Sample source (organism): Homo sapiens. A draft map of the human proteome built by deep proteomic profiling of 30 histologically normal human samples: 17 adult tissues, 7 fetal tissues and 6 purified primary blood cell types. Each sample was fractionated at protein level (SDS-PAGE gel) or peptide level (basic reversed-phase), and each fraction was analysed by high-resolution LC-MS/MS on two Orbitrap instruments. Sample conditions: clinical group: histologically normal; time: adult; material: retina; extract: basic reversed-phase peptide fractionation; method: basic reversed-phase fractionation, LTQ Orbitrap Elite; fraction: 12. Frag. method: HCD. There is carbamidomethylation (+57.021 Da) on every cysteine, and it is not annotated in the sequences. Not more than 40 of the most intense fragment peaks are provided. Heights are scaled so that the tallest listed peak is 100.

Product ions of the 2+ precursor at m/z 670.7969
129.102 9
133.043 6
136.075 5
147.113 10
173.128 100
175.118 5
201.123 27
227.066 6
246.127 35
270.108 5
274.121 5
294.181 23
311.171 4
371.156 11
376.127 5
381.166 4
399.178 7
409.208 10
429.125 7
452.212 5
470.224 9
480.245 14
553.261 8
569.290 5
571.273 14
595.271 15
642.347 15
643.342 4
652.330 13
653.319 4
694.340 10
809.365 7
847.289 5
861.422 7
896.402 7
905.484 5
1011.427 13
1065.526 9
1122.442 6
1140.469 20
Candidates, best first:
- SLEDSDVDADFK | 0.99
PTMs: none; Elemental formula: C56H85N13O25; Share of listed intensity explained: 55%; Cleavages seen: 10 of 11; Protein match: Importin subunit alpha-4 (KPNA3, O00505); Order taken from the database: S1-L2
Marked peaks: y1-H2O 129.102 | y1 147.113 | a2 173.128 | b2 201.123 | y2 294.181 | y3 409.208 | y4 480.245 | y5 595.271 | y6 694.340 | y7 809.365 | y8 896.402 | y9 1011.427 | y10 1140.469